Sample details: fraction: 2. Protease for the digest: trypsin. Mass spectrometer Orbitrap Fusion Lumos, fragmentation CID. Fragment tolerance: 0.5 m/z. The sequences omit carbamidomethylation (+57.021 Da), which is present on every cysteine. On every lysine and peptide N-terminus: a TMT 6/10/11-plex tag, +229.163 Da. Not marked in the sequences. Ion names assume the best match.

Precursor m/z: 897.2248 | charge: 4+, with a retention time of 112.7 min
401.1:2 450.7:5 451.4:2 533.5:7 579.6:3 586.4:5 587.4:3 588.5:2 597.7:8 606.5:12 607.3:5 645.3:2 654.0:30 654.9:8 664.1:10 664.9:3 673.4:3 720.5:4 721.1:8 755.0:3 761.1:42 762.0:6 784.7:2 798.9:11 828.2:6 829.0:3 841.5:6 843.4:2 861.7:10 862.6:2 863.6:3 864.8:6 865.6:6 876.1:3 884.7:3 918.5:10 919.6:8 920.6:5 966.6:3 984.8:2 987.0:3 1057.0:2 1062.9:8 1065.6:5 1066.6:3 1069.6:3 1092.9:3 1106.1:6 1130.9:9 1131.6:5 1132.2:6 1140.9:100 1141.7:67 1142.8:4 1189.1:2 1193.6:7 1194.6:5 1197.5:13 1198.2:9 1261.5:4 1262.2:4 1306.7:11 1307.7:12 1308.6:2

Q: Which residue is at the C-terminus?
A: R, arginine.

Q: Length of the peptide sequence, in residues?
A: Residues: 28.

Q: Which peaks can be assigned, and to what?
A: y3+ (401.1), y8++ (606.5), y9++ (664.1), y18++ (1140.9), y18+++ (761.1), y19++ (1197.5), y19+++ (798.9), b3+ (586.4), b4+ (673.4), b7+ (918.5), b8+ (1065.6), b10+ (1306.7), b10++ (654.0), b19++ (1130.9), b6-H2O+ (843.4), b3+ 13C (587.4), b8+ 13C (1066.6)

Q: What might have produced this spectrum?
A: NLESSTGFQIPSQELASQIDPQKDIEPR
Confidence: high

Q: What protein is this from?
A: Zinc finger protein 281 (ZNF281, Q9Y2X9), residues 796 to 823.

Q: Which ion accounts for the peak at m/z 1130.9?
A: The peak at m/z 1130.9 is the ion b19++, which here means the first 19 residues (NLESSTGFQIPSQELASQI), charge 2+.

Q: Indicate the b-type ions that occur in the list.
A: b3, b4, b7, b8, b10 and b19.